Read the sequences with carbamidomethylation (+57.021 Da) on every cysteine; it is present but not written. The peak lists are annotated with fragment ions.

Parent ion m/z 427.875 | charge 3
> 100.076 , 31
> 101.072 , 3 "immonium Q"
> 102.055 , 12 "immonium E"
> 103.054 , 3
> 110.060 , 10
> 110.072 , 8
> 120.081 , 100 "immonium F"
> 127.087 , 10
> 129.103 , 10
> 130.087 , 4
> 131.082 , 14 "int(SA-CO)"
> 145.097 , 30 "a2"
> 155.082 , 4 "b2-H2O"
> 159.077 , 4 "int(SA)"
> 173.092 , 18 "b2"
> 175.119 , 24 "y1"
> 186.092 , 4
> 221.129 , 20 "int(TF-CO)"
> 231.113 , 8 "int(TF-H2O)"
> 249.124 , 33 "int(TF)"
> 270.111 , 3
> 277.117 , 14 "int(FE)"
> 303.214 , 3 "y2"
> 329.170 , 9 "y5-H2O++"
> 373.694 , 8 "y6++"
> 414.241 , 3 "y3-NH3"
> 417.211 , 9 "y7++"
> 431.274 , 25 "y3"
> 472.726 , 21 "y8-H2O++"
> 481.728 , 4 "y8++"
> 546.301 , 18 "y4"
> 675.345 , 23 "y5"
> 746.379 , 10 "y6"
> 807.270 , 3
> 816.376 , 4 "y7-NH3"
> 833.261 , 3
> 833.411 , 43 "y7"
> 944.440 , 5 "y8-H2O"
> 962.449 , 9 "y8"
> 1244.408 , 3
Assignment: ATFESAEDQKR (very strong)
Modified residues: none | Molecular formula: C53H84N16O21 | Explained intensity: 84% | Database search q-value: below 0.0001 | Protein match: Saccharopine dehydrogenase [NADP(+), L-glutamate-forming] (NCU03748, F5HDY3) | Residues: 305-315 | Residues whose order the peaks leave open: A1-T2

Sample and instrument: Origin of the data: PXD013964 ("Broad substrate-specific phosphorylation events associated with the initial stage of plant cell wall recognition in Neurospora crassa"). Taxonomy: Neurospora crassa. Sample details: strain: FGSC 2489; genotype: wild type; medium: Vogel's salts, pre-grown on 2% sucrose; treatment: D-galacturonic acid + L-rhamnose; dose: 1 mM each; time: 2 minute. enzyme=trypsin. Analysis was carried out on Q Exactive.